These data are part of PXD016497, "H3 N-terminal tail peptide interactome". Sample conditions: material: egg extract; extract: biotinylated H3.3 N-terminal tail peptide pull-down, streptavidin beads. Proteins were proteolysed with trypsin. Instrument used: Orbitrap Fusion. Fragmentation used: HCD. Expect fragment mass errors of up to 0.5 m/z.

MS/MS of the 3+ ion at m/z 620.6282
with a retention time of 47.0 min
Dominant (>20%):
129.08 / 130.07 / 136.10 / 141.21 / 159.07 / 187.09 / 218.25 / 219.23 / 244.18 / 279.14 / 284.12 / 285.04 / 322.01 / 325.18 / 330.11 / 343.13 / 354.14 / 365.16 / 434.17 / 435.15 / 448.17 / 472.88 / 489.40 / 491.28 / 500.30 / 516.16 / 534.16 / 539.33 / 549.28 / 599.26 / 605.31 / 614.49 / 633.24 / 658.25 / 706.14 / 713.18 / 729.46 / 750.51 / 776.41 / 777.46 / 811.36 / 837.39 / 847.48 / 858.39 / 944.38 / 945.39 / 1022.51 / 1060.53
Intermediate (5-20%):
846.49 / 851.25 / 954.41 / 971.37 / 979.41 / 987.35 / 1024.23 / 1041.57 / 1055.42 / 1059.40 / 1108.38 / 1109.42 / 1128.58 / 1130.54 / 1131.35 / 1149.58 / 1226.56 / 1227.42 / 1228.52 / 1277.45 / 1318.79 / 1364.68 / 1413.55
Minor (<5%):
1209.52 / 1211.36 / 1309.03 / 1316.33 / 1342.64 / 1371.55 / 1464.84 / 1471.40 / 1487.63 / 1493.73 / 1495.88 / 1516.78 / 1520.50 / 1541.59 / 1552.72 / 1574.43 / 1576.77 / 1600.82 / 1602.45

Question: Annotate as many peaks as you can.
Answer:
ion	m/z
y2 +AK	218.25
y4 +SE	434.17
y5 +D	549.28
y7 +NL	776.41
y8 +A	847.48
y9 +P	944.38
y9²⁺	472.88
y10 +D	1059.40
y11 +A	1130.54
y12 +P	1227.42
y12²⁺	614.49
y16²⁺	837.39
b2 +SV	187.09
b5 +EM(ox)A	534.16
b6 +V	633.24
y1-H2O	129.08
y12-H2O	1209.52
b5-H2O	516.16
a2	159.07
y7 iso1	777.46
y9 iso1	945.39
y11 iso1	1131.35

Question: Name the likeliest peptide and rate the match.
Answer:
1. SVEM(ox)AVPADPANLDSEAK (prob. 0.99)

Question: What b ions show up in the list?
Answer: b2, b5 and b6.

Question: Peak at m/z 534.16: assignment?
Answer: Identity of m/z 534.16: b5 - the first 5 residues (SVEMA), charge 1+.

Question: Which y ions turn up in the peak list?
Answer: y2, y4, y5, y7, y8, y9, y10, y11, y12 and y16.

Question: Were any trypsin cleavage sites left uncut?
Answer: No, none.